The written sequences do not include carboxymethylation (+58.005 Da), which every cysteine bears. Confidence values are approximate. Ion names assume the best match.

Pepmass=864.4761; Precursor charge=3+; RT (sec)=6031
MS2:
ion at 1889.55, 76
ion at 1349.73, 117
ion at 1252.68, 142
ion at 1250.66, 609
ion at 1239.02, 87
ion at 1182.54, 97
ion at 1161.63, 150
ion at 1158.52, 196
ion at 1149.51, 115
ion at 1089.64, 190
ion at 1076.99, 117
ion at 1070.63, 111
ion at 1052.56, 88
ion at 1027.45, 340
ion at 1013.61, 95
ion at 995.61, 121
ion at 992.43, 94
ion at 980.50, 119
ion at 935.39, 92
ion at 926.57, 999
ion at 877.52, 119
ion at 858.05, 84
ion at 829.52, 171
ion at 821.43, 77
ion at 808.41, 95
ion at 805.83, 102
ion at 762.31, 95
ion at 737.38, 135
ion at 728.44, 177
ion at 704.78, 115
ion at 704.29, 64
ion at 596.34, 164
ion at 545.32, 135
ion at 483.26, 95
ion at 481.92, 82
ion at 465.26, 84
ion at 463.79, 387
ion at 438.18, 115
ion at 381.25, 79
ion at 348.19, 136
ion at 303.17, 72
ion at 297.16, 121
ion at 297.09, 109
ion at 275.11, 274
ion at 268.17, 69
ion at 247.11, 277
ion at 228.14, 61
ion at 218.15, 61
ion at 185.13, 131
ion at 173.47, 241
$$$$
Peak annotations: 218.15: y2 +AK; 829.52: y8; 926.57: y9 +P; 463.79: y9++; 1089.64: y10 +Y; 545.32: y10++; 1250.66: y11 +C; 1349.73: y12 +V; 185.13: b2 +IA; 348.19: b3 +Y; 728.44: b7; 1013.61: b10 +ATL; 1070.63: b11 +G; 995.61: b10-H2O; 268.17: internal PLG; 297.16: internal PAQ; 381.25: internal PLGL; 483.26: internal PAQSV; 596.34: internal PAQSVI
Call: IAYPLGLATLGATVCYPAQSVIIAK
Match probability: 90%
Mods: only the fixed ones
Matched intensity: 50%
Backbone bonds with an ion: 11 of 24
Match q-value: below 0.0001
Measured neutral mass: 2590.406 Da
Order taken from the database: I1-A2, P4-L7, A8-L10, A12-T13, A18-I23, A24-K25

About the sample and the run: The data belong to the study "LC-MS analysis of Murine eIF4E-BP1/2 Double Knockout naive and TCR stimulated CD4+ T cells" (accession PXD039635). The sample was obtained from Mus musculus. Conditions of this sample: material: CD4+ T cells. The digestion used trypsin. The instrument in this experiment was Orbitrap Fusion.